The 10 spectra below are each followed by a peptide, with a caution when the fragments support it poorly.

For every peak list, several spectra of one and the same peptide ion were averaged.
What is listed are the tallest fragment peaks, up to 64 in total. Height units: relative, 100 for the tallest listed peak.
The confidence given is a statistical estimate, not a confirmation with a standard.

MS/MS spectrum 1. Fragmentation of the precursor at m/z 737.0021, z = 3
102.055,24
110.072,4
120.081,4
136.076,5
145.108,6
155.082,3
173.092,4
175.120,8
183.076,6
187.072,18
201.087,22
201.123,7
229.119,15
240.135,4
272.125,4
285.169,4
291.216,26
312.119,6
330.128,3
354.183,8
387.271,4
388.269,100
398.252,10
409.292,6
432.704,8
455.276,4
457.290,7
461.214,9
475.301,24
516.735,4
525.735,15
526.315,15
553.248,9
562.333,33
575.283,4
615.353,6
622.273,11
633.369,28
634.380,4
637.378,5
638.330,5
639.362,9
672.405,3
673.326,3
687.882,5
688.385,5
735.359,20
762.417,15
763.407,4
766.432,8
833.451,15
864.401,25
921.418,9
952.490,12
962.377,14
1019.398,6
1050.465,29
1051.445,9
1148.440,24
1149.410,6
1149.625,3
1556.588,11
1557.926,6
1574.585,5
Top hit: [iTRAQ4plex]-AS[Phospho]LGS[Phospho]LEGEVEAEASSPK[iTRAQ4plex]
Match confidence: near certain, 99%
Modified residues: an iTRAQ 4-plex tag on the N-terminus, phosphorylation on S2, phosphorylation on S5 and an iTRAQ 4-plex tag on K18
Fragment annotation:
immonium E	102.055
tag ion	145.108
EA-28 internal	173.092
EA-18 internal	183.076
EG internal	187.072
EA internal	201.087
EV-28 internal	201.123
EV internal	229.119
AEA internal	272.125
b2-98	285.169
y1	291.216
EAE-18 internal	312.119
EAE internal	330.128
y2	388.269
b3-98	398.252
b4-98	455.276
y3-18	457.290
y3	475.301
b4	553.248
y4	562.333
b5-98	622.273
y5	633.369
y5+i	634.380
b6-98	735.359
y6	762.417
y7	833.451
b7-98	864.401
b8-98	921.418
b7	962.377
b8	1019.398
b9-98	1050.465
b9	1148.440

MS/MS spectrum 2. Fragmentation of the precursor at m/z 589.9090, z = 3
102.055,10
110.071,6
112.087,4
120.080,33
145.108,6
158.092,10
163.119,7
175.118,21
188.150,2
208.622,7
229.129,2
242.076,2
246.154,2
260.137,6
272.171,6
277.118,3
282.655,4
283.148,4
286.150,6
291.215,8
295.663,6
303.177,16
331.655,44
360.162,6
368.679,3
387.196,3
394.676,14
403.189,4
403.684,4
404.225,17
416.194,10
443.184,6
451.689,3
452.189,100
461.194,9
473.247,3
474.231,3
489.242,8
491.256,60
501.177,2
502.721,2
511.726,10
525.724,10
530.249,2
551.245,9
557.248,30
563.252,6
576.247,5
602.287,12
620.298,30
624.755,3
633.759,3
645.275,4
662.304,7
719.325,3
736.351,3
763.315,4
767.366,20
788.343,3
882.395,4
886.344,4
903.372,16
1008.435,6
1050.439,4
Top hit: [iTRAQ4plex]-DRMDGS[Phospho]DFESTGAR
Match confidence: near certain, 99%
Modified residues: an iTRAQ 4-plex tag on the N-terminus and phosphorylation on S6; Species: Mus musculus
Fragment annotation:
immonium E	102.055
immonium R-17	112.087
immonium F	120.080
tag ion	145.108
y1-17	158.092
y1	175.118
b2^2	208.622
y2-17	229.129
y2	246.154
b1	260.137
FE internal	277.118
y3-17	286.150
y3	303.177
b4^2	331.655
b5^2	360.162
y4-17	387.196
b6-98^2	394.676
y4	404.225
b7-98^2	452.189
y5-18	473.247
y5-17	474.231
y5	491.256
b7^2	501.177
b8-98^2	525.724
b3-17	530.249
prec-98^3	557.248
y6-18	602.287
y6	620.298
b10-98^2	633.759
b4-17	645.275
b4	662.304
b5	719.325
y7	767.366
b6-98	788.343
y8	882.395
b7-98	903.372
y10-98	1008.435
b8-98	1050.439

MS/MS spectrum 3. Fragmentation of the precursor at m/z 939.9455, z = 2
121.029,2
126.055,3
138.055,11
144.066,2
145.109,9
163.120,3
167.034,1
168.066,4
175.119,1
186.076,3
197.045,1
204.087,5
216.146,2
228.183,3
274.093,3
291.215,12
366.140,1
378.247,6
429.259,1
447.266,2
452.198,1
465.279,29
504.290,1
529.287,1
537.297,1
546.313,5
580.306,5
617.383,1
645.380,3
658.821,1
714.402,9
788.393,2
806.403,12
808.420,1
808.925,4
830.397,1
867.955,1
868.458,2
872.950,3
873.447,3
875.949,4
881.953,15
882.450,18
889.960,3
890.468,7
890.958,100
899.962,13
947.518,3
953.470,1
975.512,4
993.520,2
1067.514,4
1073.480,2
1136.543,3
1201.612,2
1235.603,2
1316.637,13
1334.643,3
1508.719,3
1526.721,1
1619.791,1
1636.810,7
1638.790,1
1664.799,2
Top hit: [iTRAQ4plex]-ASSRVS[Phospho]GGFPEDSSK[iTRAQ4plex]
Match confidence: near certain, 99%
Modified residues: an iTRAQ 4-plex tag on the N-terminus, phosphorylation on S6 and an iTRAQ 4-plex tag on K15; Species: Mus musculus
Fragment annotation:
tag ion	145.109
b1	216.146
y1	291.215
y2	378.247
y3-18	447.266
y3	465.279
b4-17	529.287
b4	546.313
y4	580.306
a5	617.383
b5	645.380
b12-98^2	658.821
b6-98	714.402
y6-18	788.393
y6	806.403
prec-98^2	890.958
y7	953.470
b9-98	975.512
y9	1067.514
y10-98	1136.543
b11-98	1201.612
y11-98	1235.603
b12-98	1316.637

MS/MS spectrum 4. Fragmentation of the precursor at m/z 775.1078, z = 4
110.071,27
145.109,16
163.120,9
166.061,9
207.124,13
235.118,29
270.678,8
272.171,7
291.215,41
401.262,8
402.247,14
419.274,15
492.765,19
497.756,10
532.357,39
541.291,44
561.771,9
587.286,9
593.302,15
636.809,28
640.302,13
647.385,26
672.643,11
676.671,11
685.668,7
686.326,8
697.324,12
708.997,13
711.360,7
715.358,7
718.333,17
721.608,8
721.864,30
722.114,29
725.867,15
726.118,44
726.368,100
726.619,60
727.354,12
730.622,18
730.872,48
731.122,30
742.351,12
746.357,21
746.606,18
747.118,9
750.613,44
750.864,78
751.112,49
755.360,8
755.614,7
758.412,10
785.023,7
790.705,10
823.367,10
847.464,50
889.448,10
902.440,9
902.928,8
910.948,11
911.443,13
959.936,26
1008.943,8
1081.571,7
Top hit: [iTRAQ4plex]-RRT[Phospho]QS[Phospho]SGQDGRPQEEPHAEDLQK[iTRAQ4plex]
Match confidence: toss-up, 40%
Competing matches: [iTRAQ4plex]-RRT[Phospho]QSS[Phospho]GQDGRPQEEPHAEDLQK[iTRAQ4plex] (long shot, 35%); [iTRAQ4plex]-RRTQS[Phospho]S[Phospho]GQDGRPQEEPHAEDLQK[iTRAQ4plex] (long shot, 25%)
Species: Mus musculus
Fragment annotation under the best match:
immonium H	110.071
tag ion	145.109
b3-98^2	270.678
y1	291.215
y2-18	401.262
y2-17	402.247
y2	419.274
y7^2	492.765
y3	532.357
y8^2	541.291
y14^3	593.302
y4	647.385
b11-98^2	718.333
prec-98^4	750.613
prec-98^4+i	750.864
prec-98^4+2i	751.112
y5-18	758.412
y6	847.464
y14^2	889.448
b15-98^2	959.936
y8	1081.571

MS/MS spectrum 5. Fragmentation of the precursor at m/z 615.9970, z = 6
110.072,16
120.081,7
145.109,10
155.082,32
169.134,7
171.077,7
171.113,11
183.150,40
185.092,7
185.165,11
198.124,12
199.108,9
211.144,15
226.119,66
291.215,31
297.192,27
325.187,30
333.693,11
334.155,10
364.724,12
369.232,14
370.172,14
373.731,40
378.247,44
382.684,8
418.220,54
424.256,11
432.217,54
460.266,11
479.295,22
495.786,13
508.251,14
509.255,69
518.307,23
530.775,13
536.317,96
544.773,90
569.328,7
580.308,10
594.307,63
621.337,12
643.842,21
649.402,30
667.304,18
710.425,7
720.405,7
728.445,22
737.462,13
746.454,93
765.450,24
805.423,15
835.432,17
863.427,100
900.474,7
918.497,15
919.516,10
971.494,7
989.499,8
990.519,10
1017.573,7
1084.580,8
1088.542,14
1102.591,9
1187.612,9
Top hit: [iTRAQ4plex]-RAS[Phospho]AGPVPGAVVIAEGLHPSLPSPTGNSTPLGTSK[iTRAQ4plex]
Match confidence: very likely, 90%
Modified residues: an iTRAQ 4-plex tag on the N-terminus, phosphorylation on S3 and an iTRAQ 4-plex tag on K35; Species: Mus musculus
Fragment annotation:
immonium H	110.072
tag ion	145.109
GP internal	155.082
AV internal	171.113
LP-28 internal	183.150
PS internal	185.092
PT internal	199.108
LP internal	211.144
AGP internal	226.119
y1	291.215
AGPV internal	325.187
b6-98^2	333.693
b5^2	334.155
y6-18^2	364.724
PTGN internal	370.172
y6^2	373.731
y2	378.247
b6^2	382.684
y7^2	424.256
b7^2	432.217
b9-98^2	460.266
y3	479.295
b10-98^2	495.786
b9^2	509.255
y4-18	518.307
y4	536.317
b10^2	544.773
b5-98	569.328
b11^2	594.307
b12^2	643.842
y5	649.402
b5	667.304
y6-18	728.445
y6	746.454
b7-98	765.450
a7	835.432
b7	863.427
b9-98	919.516
b10	1088.542
b21^2	1102.591
b11	1187.612

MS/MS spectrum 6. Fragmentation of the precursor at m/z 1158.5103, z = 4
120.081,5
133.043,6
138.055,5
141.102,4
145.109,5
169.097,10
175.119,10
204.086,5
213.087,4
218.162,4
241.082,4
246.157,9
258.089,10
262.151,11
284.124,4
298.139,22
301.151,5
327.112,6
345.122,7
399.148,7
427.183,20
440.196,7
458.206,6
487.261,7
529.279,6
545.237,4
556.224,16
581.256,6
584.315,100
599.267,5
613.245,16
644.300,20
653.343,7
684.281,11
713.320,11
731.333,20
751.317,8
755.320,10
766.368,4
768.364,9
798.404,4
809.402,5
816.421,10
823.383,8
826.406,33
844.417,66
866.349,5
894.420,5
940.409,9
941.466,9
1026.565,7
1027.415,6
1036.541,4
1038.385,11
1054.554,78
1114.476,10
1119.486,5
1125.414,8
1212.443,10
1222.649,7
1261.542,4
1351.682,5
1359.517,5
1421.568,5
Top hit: [iTRAQ4plex]-TPGEDSLPLPAEEEGAASTAQTPC[Carbamidomethyl]SLSASLC[Carbamidomethyl]FSSGDDS[Phospho]PPQSR
Match confidence: near certain, 99%
Modified residues: an iTRAQ 4-plex tag on the N-terminus, carbamidomethylation on C24, carbamidomethylation on C31 and phosphorylation on S38; Species: Mus musculus
Fragment annotation:
immonium F	120.081
immonium C(cam)	133.043
PA-28 internal	141.102
tag ion	145.109
PA internal	169.097
y1	175.119
a1	218.162
b1	246.157
PC[Carbamidomethyl] internal	258.089
y2	262.151
PGE internal	284.124
PAE internal	298.139
TAQ internal	301.151
PC[Carbamidomethyl]S-18 internal	327.112
PC[Carbamidomethyl]S internal	345.122
PGED internal	399.148
PAEE internal	427.183
PC[Carbamidomethyl]SL internal	458.206
y4	487.261
b4	529.279
PC[Carbamidomethyl]SLS internal	545.237
PAEEE internal	556.224
y5	584.315
PGEDSL internal	599.267
PAEEEG internal	613.245
b5	644.300
y6-98	653.343
b6-18	713.320
b6	731.333
y6	751.317
y7-98	768.364
a7	816.421
b7-18	826.406
b7	844.417
y7	866.349
y9-98	940.409
b8	941.466
a9	1026.565
b9-18	1036.541
y9	1038.385
b9	1054.554
y11-98	1114.476
y10	1125.414
y11	1212.443
b11	1222.649
y12-98	1261.542
b12	1351.682
y12	1359.517
y13-98	1421.568

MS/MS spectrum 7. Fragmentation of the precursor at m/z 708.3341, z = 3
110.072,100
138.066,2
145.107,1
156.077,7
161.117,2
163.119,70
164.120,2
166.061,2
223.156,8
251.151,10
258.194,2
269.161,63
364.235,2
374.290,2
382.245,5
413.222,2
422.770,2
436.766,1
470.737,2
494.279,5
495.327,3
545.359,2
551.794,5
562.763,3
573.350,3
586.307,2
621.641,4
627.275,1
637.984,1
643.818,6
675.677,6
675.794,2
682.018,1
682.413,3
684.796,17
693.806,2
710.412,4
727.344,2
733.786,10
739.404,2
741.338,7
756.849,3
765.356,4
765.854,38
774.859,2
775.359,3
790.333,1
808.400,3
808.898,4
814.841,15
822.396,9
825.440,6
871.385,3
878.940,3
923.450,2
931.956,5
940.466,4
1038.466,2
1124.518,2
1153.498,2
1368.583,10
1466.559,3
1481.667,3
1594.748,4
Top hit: [iTRAQ4plex]-PRPNQPT[Phospho]S[Phospho]LAM[Oxidation]LDLLH
Match confidence: very likely, 90%
Modified residues: an iTRAQ 4-plex tag on the N-terminus, phosphorylation on T7, phosphorylation on S8 and oxidation on M11; Species: Mus musculus
Fragment annotation:
immonium H	110.072
y1-18	138.066
tag ion	145.107
y1	156.077
y2-18	251.151
y2	269.161
y3-18	364.235
y3	382.245
b3	495.327
prec-98^3	675.677
y11-18^2	684.796
y11^2	693.806
y13-98^2	765.854
y13^2	814.841
b13-98^2	822.396
b13^2	871.385
b14-98^2	878.940
y11-18	1368.583

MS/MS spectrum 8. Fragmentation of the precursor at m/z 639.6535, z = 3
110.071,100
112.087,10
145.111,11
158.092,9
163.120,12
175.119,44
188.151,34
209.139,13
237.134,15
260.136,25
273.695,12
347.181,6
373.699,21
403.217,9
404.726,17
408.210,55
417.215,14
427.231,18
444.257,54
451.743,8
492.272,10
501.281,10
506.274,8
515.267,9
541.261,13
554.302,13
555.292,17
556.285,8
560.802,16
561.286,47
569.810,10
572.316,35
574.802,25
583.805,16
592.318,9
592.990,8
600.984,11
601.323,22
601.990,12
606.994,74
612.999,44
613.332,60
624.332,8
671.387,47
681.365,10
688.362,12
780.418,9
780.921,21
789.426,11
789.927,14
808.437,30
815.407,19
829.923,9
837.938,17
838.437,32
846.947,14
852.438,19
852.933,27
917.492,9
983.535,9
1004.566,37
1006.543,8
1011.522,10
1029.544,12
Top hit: [iTRAQ4plex]-DTTQRS[Phospho]PVHVQPTAR
Match confidence: near certain, 99%
Modified residues: an iTRAQ 4-plex tag on the N-terminus and phosphorylation on S6
Fragment annotation:
immonium H	110.071
immonium R-17	112.087
tag ion	145.111
y1-17	158.092
y1	175.119
VH-28 internal	209.139
VH internal	237.134
b1	260.136
b5^2	373.699
y7^2	404.726
b6-98^2	408.210
y4-17	427.231
y4	444.257
b8-98^2	506.274
y5-18	554.302
y5-17	555.292
y5	572.316
b9-98^2	574.802
prec-98^3	606.994
b10-98^2	624.332
y6	671.387
b11-98^2	688.362
y14-98^2	780.418
y7	808.437
b6-98	815.407
y9	1004.566
b8-98	1011.522

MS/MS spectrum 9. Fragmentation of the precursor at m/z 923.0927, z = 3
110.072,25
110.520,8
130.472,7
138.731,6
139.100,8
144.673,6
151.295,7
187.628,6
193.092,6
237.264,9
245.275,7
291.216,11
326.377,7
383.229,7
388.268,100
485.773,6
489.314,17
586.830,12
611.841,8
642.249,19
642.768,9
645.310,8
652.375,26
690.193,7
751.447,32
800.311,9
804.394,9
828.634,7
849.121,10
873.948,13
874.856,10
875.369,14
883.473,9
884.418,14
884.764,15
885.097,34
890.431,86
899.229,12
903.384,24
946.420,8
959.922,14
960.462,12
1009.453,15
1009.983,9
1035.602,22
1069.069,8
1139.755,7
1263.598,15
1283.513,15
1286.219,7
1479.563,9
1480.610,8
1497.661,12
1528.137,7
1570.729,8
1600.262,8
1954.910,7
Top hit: [iTRAQ4plex]-DHENC[Carbamidomethyl]IS[Phospho]GEDITHNGIVYTPK[iTRAQ4plex]
Match confidence: near certain, 98%
Modified residues: an iTRAQ 4-plex tag on the N-terminus, carbamidomethylation on C5, phosphorylation on S7 and an iTRAQ 4-plex tag on K21; Species: Mus musculus
Fragment annotation:
immonium H	110.072
y1	291.216
y2	388.268
y3	489.314
y9^2	586.830
y4	652.375
y5	751.447
b5	800.311
prec-98^3	890.431
b15-98^2	903.384
b16-98^2	959.922
b17-98^2	1009.453
y8	1035.602
b10-98	1283.513

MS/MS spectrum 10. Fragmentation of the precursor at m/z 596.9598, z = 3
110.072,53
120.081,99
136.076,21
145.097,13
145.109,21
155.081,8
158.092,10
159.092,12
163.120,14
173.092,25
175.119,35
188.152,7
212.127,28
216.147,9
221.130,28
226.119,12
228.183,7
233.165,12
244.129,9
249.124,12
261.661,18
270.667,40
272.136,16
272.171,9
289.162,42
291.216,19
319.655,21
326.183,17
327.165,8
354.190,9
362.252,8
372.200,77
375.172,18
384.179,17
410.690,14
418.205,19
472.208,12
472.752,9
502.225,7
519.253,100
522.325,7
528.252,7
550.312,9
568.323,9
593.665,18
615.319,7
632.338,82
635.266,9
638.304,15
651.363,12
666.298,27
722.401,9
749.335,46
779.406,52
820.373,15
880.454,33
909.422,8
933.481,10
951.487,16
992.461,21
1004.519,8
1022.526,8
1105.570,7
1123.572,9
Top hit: [iTRAQ4plex]-ASS[Phospho]PVTAATFITENR
Match confidence: likely, 75%
Competing matches: [iTRAQ4plex]-AS[Phospho]SPVTAATFITENR (long shot, 20%)
Species: Mus musculus
Fragment annotation under the best match:
immonium F	120.081
TA-28 internal	145.097
tag ion	145.109
TA-18 internal	155.081
y1-17	158.092
TA internal	173.092
y1	175.119
a1	188.152
b1	216.147
TF-28 internal	221.130
TAA-18 internal	226.119
TAA internal	244.129
TF internal	249.124
y2-17	272.136
y2	289.162
b3-98	372.200
y3	418.205
y4-17	502.225
y4	519.253
b5-98	568.323
y5	632.338
a5	638.304
b5	666.298
b6-18	749.335
y6	779.406
b7-18	820.373
y7	880.454
b8	909.422
y8-18	933.481
y8	951.487
b9-18	992.461
y9-18	1004.519
y9	1022.526
y10-18	1105.570
y10	1123.572

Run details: The sample is from Mus musculus. The method of fragmentation was HCD.